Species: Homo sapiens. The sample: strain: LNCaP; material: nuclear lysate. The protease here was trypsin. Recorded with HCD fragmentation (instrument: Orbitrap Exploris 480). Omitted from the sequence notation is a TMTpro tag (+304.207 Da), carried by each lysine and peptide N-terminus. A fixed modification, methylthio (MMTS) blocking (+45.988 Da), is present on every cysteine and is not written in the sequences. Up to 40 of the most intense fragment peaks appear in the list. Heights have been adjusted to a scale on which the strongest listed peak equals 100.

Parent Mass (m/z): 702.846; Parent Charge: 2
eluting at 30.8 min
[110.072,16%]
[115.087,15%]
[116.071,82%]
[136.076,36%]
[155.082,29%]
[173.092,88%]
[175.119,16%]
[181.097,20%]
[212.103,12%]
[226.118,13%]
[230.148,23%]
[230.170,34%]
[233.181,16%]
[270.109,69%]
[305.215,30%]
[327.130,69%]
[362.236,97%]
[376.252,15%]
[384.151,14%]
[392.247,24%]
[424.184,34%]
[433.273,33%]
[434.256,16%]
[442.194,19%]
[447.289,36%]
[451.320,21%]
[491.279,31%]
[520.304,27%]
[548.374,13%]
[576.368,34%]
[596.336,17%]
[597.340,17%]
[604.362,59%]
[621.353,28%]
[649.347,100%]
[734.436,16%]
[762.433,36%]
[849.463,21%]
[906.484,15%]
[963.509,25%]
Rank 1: SQELSGGPGDGP
Estimated probability: 0.99
Formula: C52[13C]7H94N14[15N]2O23; Intensity explained: 55%; Cleavages seen: 9 of 11; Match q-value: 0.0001; Species: Homo sapiens; Observed mass: 1403.677 Da; Cleavage: one end was not made by the enzyme; Order not shown by the fragments: P8-D10
Assignments:
  116.071 y1
  155.082 y2-H2O
  173.092 y2
  212.103 int GGP
  270.109 y3-H2O
  305.215 intact tag
  327.130 y4-H2O
  392.247 b1
  424.184 y5-H2O
  442.194 y5
  520.304 b2
  621.353 a3
  649.347 b3
  734.436 a4
  762.433 b4
  849.463 b5
  906.484 b6
  963.509 b7